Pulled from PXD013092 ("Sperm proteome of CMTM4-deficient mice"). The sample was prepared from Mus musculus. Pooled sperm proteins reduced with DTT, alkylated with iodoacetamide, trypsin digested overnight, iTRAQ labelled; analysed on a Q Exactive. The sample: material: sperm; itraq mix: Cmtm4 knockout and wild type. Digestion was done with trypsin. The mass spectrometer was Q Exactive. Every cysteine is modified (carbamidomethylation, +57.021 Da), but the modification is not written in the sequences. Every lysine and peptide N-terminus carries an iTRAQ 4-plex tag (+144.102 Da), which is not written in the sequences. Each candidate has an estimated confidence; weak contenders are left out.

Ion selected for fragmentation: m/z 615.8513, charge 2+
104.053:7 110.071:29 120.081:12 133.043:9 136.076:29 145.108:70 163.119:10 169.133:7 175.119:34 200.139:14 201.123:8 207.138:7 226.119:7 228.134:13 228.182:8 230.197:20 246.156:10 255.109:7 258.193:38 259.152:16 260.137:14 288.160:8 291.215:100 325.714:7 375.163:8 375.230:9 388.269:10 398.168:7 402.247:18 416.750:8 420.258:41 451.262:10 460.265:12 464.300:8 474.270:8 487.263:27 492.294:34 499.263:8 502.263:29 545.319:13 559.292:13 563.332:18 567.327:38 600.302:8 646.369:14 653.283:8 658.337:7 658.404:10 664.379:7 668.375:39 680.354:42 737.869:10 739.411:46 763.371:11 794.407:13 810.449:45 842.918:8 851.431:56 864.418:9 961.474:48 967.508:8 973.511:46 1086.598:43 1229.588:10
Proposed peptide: LYAATFEK
ID confidence: 99%
Close rivals: none
Modified residues: only the fixed ones
Chemical formula: C53[13C]6H91N11[15N]2O15
Calculated mass: 1229.6900 Da
Precursor error: -1.6 ppm
Cleavages seen: 7 of 7
Protein match: Dynein, axonemal, heavy chain 6 (Dnah6, E9Q0B6)
Taxon: Mus musculus
Measured neutral mass: 1229.688 Da
Fragment assignments: y(1)+ (291.215), whole tag (145.108), y(7)+ (973.511), y(5)+ (739.411), y(6)+ (810.449), y(2)+ (420.258), y(4)+ (668.375), b(1)+ (258.193), y(3)+ (567.327), b(3)+ (492.294), imm. Y (136.076), y(7)++ (487.263), a(1)+ (230.197), b(4)+ (563.332), y(2)-H2O+ (402.247), b(5)-H2O+ (646.369), b(4)-H2O+ (545.319), imm. F (120.081), a(3)+ (464.300), b(5)+ (664.379)